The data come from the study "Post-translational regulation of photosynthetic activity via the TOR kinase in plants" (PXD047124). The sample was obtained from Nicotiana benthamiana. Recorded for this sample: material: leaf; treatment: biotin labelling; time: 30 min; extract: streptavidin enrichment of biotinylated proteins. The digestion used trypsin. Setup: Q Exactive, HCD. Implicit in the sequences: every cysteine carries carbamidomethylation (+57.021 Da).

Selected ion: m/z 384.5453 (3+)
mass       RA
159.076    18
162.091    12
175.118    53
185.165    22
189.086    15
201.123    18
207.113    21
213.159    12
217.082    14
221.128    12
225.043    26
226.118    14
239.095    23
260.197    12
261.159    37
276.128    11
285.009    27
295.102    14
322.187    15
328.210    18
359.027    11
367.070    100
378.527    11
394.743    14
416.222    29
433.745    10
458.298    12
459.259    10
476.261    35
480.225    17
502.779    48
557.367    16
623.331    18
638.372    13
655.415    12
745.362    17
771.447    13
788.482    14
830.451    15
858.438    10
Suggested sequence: GEVDINHLVR
Confidence: strong
PTMs: none
Elemental formula: C49H82N16O16
Theoretical neutral mass: 1150.6095 Da
Share of listed intensity explained: 12%
Bond coverage: 3 of 9
Observed mass: 1150.614 Da
Order not fixed by the main ion series: G1-V3, D4-I5, N6-V9
Annotated peaks:
159.076,a(2)
175.118,y(1)
433.745,y(7)++
638.372,y(5)